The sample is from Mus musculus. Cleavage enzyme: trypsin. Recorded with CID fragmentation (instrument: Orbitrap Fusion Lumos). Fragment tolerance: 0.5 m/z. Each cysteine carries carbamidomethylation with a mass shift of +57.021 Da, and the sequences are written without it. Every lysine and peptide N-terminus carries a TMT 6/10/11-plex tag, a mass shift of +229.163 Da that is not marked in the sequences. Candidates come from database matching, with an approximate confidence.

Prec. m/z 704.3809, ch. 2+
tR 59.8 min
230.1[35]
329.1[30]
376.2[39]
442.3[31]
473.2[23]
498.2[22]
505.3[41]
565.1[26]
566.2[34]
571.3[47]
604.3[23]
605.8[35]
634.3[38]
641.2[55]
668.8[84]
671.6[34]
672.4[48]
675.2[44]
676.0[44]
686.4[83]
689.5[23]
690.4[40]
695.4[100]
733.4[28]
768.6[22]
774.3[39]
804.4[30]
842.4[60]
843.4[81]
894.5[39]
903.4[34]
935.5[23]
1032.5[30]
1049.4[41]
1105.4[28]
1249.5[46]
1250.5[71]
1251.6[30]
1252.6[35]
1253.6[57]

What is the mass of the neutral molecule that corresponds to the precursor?
The calculation (m/z − 1.00728) × 2 returns 1406.747 Da.

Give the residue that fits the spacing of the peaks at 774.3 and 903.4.
The gap equals 129.1 and corresponds to glutamate (E), which has a residue mass of 129.0.

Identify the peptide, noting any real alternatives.
ENMAVEEK [firm, 99%]

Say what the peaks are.
mz,ion
376.2,y1+ +K
505.3,y2+ +E
634.3,y3+ +E
733.4,y4+ +V
804.4,y5+ +A
935.5,y6+ +M
1049.4,y7+ +N
473.2,b2+ +EN
604.3,b3+ +M
675.2,b4+ +A
774.3,b5+ +V
903.4,b6+ +E
1032.5,b7+ or y7-NH3+
695.4,precursor-H2O++